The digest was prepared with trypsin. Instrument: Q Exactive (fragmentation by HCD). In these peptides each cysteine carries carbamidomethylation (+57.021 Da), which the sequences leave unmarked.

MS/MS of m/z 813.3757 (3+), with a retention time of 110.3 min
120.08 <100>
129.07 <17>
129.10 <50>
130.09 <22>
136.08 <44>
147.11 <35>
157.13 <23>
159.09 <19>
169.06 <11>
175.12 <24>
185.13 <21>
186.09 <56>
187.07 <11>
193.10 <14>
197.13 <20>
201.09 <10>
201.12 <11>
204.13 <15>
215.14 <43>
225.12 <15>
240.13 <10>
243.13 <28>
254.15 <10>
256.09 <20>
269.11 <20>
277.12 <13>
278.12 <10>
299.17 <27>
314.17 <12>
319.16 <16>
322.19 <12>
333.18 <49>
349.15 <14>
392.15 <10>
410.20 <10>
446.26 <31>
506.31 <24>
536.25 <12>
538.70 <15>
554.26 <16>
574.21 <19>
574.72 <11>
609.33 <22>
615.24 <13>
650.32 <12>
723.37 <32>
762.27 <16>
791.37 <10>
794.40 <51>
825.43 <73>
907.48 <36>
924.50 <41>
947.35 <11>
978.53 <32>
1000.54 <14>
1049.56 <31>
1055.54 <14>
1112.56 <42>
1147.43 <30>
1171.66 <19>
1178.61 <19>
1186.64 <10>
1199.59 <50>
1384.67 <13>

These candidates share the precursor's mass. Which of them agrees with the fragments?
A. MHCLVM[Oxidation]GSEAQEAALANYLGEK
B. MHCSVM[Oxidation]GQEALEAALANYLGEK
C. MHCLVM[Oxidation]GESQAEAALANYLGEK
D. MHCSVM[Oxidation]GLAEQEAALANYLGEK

B fits best.

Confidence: very strong
Marked peaks:
y1-H2O: 129.10
y1-NH3: 130.09
imm. Y: 136.08
y1: 147.11
b2: 269.11
internal LAN: 299.17
internal EAL: 314.17
y3: 333.18
internal ANY: 349.15
y4: 446.26
b9^2: 538.70
b10^2: 574.21
y5: 609.33
b5: 615.24
y6: 723.37
b6: 762.27
y7: 794.40
y8: 907.48
b8: 947.35
y9: 978.53
y10: 1049.56
b10: 1147.43
y11: 1178.61